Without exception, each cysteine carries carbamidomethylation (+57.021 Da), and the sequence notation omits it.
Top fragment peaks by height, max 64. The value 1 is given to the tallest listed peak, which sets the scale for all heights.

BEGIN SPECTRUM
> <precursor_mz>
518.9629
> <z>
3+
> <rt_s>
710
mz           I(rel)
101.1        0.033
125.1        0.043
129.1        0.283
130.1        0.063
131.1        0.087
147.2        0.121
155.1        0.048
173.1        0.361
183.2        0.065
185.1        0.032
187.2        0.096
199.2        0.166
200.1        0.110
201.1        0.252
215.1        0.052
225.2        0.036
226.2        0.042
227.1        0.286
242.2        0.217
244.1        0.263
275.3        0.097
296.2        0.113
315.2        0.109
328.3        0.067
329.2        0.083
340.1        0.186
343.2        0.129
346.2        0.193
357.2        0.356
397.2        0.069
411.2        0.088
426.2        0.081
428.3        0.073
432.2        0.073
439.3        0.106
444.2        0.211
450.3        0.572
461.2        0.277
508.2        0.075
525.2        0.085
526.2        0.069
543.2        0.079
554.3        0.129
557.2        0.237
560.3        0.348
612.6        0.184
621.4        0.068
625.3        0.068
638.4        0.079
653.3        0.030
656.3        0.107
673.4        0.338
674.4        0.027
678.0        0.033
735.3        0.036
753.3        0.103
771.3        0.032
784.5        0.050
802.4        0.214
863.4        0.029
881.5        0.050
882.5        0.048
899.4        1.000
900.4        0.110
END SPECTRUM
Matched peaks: 147.2 is y1 | 275.3 is y2 | 346.2 is y3 | 461.2 is y4 | 560.3 is y5 | 673.4 is y6 | 802.4 is y7 | 899.4 is y8 | 450.3 is y8(2+) | 621.4 is y11(2+) | 678.0 is y12(2+) | 201.1 is b2 | 656.3 is b6 | 753.3 is b7 | 129.1 is y1-H2O | 328.3 is y3-H2O | 329.2 is y3-NH3 | 881.5 is y8-H2O | 296.2 is b3-H2O | 638.4 is b6-H2O | 173.1 is a2 | 557.2 is b5 or y10(2+) | 674.4 is y6+i | 900.4 is y8+i
Candidates:
1. LSLQDVPELVDAKK - very high, 99%
PTMs: none
Elemental formula: C69H119N17O23
Monoisotopic mass: 1553.8665 Da
Precursor error: +0.3 ppm
Matched intensity: 56%
Backbone bonds with an ion: 10 of 13
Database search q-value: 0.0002
Measured neutral mass: 1553.867 Da

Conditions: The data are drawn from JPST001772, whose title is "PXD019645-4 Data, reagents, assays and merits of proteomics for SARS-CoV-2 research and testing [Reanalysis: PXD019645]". Cell lysates digested, fractionated, analysed by LC-MS/MS on an Orbitrap Fusion Lumos. The protease used was trypsin. The instrument was Orbitrap Fusion Lumos. MS2 resolution: low (0.5 m/z tolerance).